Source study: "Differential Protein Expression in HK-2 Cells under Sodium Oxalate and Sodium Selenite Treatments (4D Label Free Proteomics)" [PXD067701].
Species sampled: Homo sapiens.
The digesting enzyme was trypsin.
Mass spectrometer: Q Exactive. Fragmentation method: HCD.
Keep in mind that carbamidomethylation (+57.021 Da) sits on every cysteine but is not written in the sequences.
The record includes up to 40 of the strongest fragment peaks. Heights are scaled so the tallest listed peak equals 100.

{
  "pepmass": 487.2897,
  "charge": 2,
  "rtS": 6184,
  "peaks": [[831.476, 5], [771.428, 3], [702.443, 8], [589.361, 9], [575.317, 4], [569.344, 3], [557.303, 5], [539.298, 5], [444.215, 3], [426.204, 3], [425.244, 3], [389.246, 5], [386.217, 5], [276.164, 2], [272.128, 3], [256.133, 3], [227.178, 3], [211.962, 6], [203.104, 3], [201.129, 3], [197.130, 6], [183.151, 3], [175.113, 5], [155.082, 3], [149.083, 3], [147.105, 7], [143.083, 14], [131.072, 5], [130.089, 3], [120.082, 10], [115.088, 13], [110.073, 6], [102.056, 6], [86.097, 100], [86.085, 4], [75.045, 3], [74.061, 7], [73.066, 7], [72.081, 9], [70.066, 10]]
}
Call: AAELSLLEK (95%)
PTMs: none
Chemical formula: C43H76N10O15
Theoretical neutral mass: 972.5492 Da
Precursor error: +16.1 ppm
Intensity explained: 56%
Backbone bonds with an ion: 5 of 8
From protein: Eukaryotic translation elongation factor 1 epsilon-1 (EEF1E1, O43324)
Residues: 4-12
Organism: Homo sapiens
Termini: one end was not made by the enzyme
Labelled peaks:
y2 276.164
y3 389.246
y5 589.361
y6 702.443
y7 831.476
b2 143.083
b3 272.128
y1-NH3 130.089
a2 115.088
LL internal 227.178
imm L/I 86.097
imm E 102.056